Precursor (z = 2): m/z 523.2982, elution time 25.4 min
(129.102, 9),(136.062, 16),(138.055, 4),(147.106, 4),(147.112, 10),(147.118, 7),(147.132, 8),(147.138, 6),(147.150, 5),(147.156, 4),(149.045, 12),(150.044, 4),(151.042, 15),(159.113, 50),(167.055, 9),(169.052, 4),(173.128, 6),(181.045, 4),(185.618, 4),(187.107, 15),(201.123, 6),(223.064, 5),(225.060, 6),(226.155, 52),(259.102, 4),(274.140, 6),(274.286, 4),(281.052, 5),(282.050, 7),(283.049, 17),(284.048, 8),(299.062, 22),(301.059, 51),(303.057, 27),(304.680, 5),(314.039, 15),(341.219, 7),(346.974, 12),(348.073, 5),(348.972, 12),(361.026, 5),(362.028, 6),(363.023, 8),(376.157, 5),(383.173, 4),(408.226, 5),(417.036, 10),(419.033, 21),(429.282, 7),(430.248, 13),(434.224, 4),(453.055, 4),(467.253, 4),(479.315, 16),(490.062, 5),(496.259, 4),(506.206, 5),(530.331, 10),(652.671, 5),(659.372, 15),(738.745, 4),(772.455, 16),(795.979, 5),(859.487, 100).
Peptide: SVSLETGPKK
Estimated confidence: 99%
Modified residues: none
Elemental formula: C45H80N12O16
Theoretical neutral mass: 1044.5815 Da
Intensity explained: 33%
Bonds covered: 6 of 9
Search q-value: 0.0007
Measured neutral mass: 1044.582 Da
Order not shown by the fragments: S1-V2, G7-K9
Assignments: y8 859.49 | a2 159.11 | y7 772.46 | y6 659.37 | b2 187.11 | y8++ 430.25 | y5 530.33 | y1 147.11 | y1-H2O 129.10 | y4 429.28 | b3 274.14

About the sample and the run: Derived from Streptococcus pneumoniae. Proteins were cut into peptides with trypsin.